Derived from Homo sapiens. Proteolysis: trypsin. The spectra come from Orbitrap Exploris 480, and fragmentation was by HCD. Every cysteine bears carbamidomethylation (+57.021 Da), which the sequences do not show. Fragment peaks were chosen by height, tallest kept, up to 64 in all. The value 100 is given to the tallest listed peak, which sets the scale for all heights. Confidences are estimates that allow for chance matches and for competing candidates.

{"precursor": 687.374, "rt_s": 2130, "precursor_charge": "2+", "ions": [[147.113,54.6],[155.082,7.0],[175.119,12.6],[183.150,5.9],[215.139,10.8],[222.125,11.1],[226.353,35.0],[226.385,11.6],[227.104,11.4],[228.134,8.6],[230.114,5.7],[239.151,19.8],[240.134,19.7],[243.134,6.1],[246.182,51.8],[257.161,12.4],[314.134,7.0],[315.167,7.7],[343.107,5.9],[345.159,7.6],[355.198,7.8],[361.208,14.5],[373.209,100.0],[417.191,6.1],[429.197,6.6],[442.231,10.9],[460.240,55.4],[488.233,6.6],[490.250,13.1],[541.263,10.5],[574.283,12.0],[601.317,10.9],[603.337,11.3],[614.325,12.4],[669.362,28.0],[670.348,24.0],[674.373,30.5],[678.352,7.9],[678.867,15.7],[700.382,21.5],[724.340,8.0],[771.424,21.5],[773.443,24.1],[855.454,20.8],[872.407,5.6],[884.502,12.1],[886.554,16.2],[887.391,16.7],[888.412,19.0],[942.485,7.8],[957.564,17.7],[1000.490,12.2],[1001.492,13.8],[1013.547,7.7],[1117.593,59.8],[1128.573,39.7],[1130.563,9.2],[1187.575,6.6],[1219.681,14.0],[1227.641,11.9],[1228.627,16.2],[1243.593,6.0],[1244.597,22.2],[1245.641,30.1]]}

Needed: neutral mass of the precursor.
With 1.00728 as the proton mass, (m/z − 1.00728) × 2 = 1372.733 Da.

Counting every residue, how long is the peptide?
It contains 12 residues.

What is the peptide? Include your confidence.
KQCALVALEDVK (confidence 99%)

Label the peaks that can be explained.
{"y1": 147.113, "int LE-CO": 215.139, "b2-H2O": 239.151, "b2-NH3": 240.134, "int LE": 243.134, "y2": 246.182, "b2": 257.161, "int CAL": 345.159, "y3": 361.208, "b3": 417.191, "int ALED": 429.197, "b4": 488.233, "y4": 490.250, "b5": 601.317, "y5": 603.337, "b11++": 614.325, "y6": 674.373, "precursor-NH3++": 678.867, "b6": 700.382, "b7": 771.424, "y7": 773.443, "b8": 884.502, "y9": 957.564, "b9": 1013.547, "y10": 1117.593, "b10": 1128.573, "b11": 1227.641, "y11-NH3": 1228.627, "y11": 1245.641}

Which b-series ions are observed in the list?
b2, b3, b4, b5, b6, b7, b8, b9, b10 and b11.